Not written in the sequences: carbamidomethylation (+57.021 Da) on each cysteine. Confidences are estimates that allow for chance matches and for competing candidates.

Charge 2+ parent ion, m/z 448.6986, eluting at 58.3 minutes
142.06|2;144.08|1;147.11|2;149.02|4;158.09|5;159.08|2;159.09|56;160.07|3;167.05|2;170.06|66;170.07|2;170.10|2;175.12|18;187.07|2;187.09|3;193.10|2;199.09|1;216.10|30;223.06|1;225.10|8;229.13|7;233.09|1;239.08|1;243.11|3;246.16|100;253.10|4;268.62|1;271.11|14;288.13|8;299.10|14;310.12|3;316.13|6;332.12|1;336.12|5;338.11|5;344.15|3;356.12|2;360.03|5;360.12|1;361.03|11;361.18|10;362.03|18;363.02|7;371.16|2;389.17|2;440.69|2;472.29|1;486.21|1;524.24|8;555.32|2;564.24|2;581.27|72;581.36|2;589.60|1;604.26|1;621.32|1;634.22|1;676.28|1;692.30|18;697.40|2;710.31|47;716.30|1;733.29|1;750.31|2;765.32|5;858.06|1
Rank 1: WEGYDAR - high, 99%
Chemical formula: C40H53N11O13 | Monoisotopic mass: 895.3824 Da | Explained intensity: 60% | Bond coverage: 6 of 6 | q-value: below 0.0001
Matched peaks: 246.16 is y(2) | 581.27 is y(5) | 159.09 is immonium W | 710.31 is y(6) | 692.30 is y(6)-H2O | 175.12 is y(1) | 361.18 is y(3) | 288.13 is a(2) | 524.24 is y(4) | 229.13 is y(2)-NH3 | 316.13 is b(2) | 158.09 is y(1)-NH3 | 336.12 is internal-GYD | 344.15 is y(3)-NH3 | 159.08 is internal-EG-CO | 564.24 is y(5)-NH3 | 187.07 is internal-EG

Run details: Sample conditions: organism: Bdellovibrio bacteriovorus; material: cells; extract: whole cell extract; method: Q Exactive, HCD, 120 min gradient. Digestion: trypsin. Ion dissociation was performed by HCD.